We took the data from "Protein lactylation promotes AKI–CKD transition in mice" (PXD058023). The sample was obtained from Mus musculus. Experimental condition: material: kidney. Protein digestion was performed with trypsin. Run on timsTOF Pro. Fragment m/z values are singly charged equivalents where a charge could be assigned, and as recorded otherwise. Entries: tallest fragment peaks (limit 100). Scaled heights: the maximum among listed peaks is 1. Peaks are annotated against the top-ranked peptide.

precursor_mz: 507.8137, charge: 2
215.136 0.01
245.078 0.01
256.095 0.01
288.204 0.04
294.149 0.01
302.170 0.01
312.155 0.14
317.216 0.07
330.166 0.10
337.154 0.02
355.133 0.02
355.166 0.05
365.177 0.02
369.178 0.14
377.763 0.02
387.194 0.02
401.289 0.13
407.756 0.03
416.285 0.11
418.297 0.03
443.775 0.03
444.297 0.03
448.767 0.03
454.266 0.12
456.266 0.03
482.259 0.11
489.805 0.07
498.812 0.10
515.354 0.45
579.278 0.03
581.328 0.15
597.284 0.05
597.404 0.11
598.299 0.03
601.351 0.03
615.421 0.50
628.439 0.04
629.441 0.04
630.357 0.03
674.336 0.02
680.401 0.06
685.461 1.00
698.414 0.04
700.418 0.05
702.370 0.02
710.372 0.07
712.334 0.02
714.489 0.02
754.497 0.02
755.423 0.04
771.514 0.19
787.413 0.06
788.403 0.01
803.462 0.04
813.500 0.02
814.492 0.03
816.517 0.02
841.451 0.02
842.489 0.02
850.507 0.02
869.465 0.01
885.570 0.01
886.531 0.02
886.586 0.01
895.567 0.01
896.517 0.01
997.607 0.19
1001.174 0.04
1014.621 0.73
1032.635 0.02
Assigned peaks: 685.46: y7, 1014.62: parent, 515.35: y5, 581.33: b5-H2O, 369.18: b3-H2O, 312.16: b2-H2O, 416.29: y4, 482.26: b4-H2O, 330.17: b2, 498.81: parent-H2O++, 317.22: y3, 680.40: b6-H2O, 755.42: b7, 628.44: y6, 698.41: b6, 387.19: b3, 850.51: b8-H2O, 885.57: y8, 302.17: a2
Best hit: EK(lac)GIVVGIK 0.90
Elemental formula: C46H83N11O14
Mass error: +0.7 ppm
Share of listed intensity explained: 57%
Bonds covered: 7 of 8
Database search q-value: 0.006
Source protein: Fructose-bisphosphate aldolase B (Aldob, Q91Y97)
Position in protein: 100-108
Taxon: Mus musculus